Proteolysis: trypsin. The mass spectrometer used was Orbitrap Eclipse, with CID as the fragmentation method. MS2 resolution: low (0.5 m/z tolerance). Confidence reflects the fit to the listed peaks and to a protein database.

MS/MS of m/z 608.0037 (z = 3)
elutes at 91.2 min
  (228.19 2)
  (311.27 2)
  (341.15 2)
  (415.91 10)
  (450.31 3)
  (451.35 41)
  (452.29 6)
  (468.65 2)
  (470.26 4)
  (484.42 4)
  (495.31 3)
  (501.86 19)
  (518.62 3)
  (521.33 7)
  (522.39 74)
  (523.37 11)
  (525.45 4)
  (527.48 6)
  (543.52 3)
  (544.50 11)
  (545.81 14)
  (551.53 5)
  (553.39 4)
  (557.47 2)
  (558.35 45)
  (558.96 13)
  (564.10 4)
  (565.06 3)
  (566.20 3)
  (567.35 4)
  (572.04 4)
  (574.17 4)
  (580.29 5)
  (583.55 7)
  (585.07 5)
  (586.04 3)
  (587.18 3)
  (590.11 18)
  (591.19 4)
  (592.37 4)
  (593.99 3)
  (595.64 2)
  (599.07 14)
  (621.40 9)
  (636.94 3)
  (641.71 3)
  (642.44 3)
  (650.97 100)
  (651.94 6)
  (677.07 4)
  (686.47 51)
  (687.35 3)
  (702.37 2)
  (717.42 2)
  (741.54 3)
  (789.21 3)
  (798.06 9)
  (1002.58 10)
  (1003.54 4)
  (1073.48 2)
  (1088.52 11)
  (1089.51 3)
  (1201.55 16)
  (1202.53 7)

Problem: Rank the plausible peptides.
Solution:
- NILEESLC[Carbamidomethyl]ELVAK[TMTpro] (99%)

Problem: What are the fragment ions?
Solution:
228.19  b2
311.27  y3(2+)
341.15  b3
451.35  y1
470.26  b4
522.39  y2
523.37  y2+i
544.50  b9(2+)
621.40  y3
650.97  b11(2+)
677.07  y9(2+)
686.47  b12(2+)
741.54  y10(2+)
798.06  y11(2+)
1088.52  b9
1089.51  b9+i
1201.55  b10
1202.53  b10+i

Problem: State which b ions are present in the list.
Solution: b2, b3, b4, b9, b10, b11 and b12.

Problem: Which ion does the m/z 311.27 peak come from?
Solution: The m/z 311.27 peak is y3(2+), meaning the last 3 residues (VAK), charge 2+.

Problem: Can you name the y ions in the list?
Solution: y1, y2, y3, y9, y10 and y11.

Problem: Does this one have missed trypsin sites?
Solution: Missed sites: 0.